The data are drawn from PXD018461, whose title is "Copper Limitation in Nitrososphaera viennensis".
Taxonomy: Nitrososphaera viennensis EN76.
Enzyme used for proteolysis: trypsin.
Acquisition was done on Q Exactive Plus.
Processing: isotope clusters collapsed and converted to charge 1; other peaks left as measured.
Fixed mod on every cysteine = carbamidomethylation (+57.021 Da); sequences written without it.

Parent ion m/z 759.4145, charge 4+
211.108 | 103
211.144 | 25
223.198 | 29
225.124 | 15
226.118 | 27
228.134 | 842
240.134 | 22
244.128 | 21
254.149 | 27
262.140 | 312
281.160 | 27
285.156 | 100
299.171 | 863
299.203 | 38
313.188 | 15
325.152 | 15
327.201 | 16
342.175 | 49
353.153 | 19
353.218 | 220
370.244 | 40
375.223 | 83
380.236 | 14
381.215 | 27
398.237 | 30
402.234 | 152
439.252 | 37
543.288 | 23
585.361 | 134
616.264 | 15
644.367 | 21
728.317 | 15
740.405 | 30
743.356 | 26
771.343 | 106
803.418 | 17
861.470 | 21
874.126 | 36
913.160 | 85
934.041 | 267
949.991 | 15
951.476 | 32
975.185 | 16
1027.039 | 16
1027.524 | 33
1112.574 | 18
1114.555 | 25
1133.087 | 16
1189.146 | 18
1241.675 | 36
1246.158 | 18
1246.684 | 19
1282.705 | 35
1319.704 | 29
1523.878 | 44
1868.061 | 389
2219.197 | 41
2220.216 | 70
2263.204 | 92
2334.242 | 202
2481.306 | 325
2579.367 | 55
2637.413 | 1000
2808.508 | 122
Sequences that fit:
1. INAVGVFDGGTHPFVGPVTTRVEVPLIDK, probability 0.90
Mods: none | Theoretical neutral mass: 3033.6288 Da | Share of listed intensity explained: 74% | Observed mass: 3033.629 Da | Order not shown by the fragments: I1-N2, G5-V6, G9-H12, P13-V15, G16-V24, P25-L26, D28-K29
Ion assignments: 262.140 y2; 375.223 y3; 585.361 y5; 1523.878 y14; 934.041 y17^2; 2219.197 y21; 740.405 y21^3; 2334.242 y22; 2481.306 y23; 2637.413 y25; 228.134 b2; 299.171 b3; 398.237 b4; 244.128 y2-18; 211.108 b2-17; 281.160 b3-18; 381.215 b4-17; 370.244 a4; 211.144 int PL; 254.149 int VGP; 285.156 int NAV; 327.201 int AVGV; 342.175 int NAVG; 353.218 int VGPV; 439.252 int EVPL; 2220.216 y21+i